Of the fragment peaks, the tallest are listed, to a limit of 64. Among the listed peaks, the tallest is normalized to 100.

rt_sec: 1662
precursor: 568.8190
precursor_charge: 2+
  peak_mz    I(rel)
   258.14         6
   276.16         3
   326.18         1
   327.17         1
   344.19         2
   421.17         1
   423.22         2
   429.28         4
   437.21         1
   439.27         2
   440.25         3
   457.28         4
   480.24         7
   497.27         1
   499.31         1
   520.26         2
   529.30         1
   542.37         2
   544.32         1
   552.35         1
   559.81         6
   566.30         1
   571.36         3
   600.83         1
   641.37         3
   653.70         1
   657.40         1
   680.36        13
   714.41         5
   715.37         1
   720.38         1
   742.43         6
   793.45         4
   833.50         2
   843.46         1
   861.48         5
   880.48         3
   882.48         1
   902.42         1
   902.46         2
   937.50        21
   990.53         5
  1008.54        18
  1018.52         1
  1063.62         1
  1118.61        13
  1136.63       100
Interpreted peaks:
258.14: y2-H2O
276.16: y2
326.18: b4-H2O
327.17: b4-NH3
344.19: b4
421.17: internal-SGFE
423.22: y3
429.28: a5
439.27: b5-H2O
440.25: b5-NH3
457.28: b5
480.24: y4
552.35: b6-H2O
559.81: precursor-H2O^2+
657.40: b7
680.36: y6
714.41: b8
793.45: y7
843.46: b9-H2O
861.48: b9
880.48: y8
937.50: y9
990.53: b10
1008.54: y10
1136.63: precursor
Top candidate: KAGSIISGFEK (prob. 99%)
Elemental formula: C51H85N13O16
Calculated monoisotopic mass: 1135.6237 Da
Bond coverage: 9 of 10
Protein match: RNA-binding protein, YlxR family (CCNA_00042, A0A0H3C2L2)
Location: 108-118
Species: Caulobacter vibrioides

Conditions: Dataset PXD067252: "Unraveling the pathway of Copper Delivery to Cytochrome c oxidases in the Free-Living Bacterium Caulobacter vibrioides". The sample was obtained from Caulobacter vibrioides NA1000. Sample details: strain: NA1000; material: whole cells. Protease used: trypsin. Instrument: timsTOF Pro.